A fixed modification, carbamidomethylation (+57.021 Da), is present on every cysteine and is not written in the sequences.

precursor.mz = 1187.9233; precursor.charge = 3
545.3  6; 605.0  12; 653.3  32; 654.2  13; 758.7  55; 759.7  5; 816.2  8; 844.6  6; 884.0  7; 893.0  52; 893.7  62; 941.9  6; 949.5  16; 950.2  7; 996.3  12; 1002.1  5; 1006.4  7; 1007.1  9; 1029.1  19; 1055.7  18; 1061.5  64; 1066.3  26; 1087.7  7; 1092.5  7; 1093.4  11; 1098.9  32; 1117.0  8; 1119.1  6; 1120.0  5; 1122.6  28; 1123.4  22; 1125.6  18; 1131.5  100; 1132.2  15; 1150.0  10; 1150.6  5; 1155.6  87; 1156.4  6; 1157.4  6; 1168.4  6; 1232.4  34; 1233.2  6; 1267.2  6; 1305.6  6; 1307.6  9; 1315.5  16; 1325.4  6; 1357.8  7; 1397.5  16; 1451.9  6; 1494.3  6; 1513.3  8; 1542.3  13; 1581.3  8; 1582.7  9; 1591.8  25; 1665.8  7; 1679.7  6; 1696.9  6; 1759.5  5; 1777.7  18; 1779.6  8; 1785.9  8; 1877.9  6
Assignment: GIPLPT[Phospho]GDTS[Phospho]PEPELLPGDPLPPPKEVINGNIK
Assignment confidence: 0.65
Could also be: GIPLPTGDT[Phospho]S[Phospho]PEPELLPGDPLPPPKEVINGNIK, probability 0.30
Observed mass: 3560.748 Da
Interpreted peaks (top candidate):
y5 545.3
y11(2+) 605.0
y12(2+) 653.3
y14(2+) 758.7
y16(2+) 844.6
y17-H2O(2+) 884.0
y17(2+) 893.0
y18(2+) or y26(3+) 949.5
y19(2+) 1006.4
y28(3+) 1029.1
y29(3+) 1061.5
y30(3+) or y31-H3PO4(3+) 1098.9
y21(2+) 1119.1
y31(3+) 1131.5
prec-H3PO4(3+) 1155.6
y23(2+) 1232.4
y12 1305.6
b12-H2O 1307.6
y24(2+) 1315.5
b12 1325.4
y29-H3PO4(2+) 1542.3
y29-H2O(2+) or y29-NH3(2+) 1582.7
y29(2+) 1591.8
b16-H3PO4 1679.7
b16 1777.7

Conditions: Source organism: Mus musculus. Recorded for this sample: run type: fraction series; material: testis; extract: phosphopeptides, SCX-IMAC enrichment; fraction: 5. enzyme=trypsin. Instrument: LTQ Orbitrap, CID. Fragment masses are of low resolution, good to about 0.5 m/z.